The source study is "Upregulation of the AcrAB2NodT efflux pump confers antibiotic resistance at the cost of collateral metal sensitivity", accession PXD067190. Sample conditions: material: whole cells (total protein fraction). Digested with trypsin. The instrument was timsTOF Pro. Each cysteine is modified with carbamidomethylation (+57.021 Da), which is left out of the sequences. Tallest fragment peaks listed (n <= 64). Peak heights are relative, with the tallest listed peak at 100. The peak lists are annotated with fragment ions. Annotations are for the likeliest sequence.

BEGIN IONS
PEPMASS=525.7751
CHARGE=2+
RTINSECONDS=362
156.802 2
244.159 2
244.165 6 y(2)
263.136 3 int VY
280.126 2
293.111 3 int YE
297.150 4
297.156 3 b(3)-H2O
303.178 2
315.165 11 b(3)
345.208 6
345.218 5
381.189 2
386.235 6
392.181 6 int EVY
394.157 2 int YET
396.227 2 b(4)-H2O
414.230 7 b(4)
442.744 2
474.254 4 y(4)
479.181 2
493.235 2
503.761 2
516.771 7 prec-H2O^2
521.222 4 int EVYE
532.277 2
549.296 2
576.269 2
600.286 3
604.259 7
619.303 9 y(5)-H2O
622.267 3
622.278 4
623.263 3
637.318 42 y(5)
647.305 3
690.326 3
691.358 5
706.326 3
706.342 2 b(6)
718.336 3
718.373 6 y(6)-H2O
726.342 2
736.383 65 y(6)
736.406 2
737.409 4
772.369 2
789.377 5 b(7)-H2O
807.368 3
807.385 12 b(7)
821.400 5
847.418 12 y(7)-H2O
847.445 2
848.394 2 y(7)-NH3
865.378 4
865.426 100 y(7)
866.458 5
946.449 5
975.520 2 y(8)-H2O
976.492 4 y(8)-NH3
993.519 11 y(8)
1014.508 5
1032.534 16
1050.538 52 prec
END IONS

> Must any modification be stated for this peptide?
The answer is no.

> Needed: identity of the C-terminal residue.
Lysine (K).

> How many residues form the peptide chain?
The peptide has 9 residues.

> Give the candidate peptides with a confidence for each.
{"GKEVYETPK": "firm, 99%"}

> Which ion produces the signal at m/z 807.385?
Ion b(7) is the peak at m/z 807.385: the first 7 residues (GKEVYET), charge 1+.

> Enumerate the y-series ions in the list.
y2, y4, y5, y6, y7 and y8.

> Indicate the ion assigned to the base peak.
That peak, m/z 865.426, is y(7): the last 7 residues (EVYETPK), charge 1+.

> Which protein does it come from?
TonB-dependent receptor (CC_0210, Q9ABL7), residues 732 to 740.